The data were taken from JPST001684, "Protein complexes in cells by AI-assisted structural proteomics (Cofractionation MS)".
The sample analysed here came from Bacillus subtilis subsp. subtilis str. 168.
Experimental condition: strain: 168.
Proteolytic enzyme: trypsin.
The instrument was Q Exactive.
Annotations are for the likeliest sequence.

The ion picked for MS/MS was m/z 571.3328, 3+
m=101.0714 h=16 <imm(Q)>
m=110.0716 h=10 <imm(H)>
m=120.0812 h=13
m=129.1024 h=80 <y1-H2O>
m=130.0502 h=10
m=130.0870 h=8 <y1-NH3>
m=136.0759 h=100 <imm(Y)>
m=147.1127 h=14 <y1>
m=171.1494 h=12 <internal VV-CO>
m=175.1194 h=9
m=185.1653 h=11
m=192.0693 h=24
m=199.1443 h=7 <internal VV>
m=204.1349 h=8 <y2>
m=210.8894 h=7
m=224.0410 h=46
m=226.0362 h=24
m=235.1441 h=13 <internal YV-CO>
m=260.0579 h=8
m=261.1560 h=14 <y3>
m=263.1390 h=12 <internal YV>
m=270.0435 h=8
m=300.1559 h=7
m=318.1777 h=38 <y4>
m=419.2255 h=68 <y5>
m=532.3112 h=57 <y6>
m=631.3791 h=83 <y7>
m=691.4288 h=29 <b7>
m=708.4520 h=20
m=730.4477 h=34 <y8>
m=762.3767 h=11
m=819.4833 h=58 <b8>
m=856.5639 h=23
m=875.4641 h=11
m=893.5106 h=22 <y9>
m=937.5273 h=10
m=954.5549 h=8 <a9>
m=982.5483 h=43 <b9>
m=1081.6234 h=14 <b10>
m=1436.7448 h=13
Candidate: KIHALGAQYVVITGGGK, near certain
Modifications: none
Theoretical neutral mass: 1710.9781 Da
Protein match: Pyridoxine kinase (pdxK, P39610)
Protein positions: 166-182
Taxon: Bacillus subtilis
Neutral mass: 1710.977 Da
Stretches of unproven order: K1-A7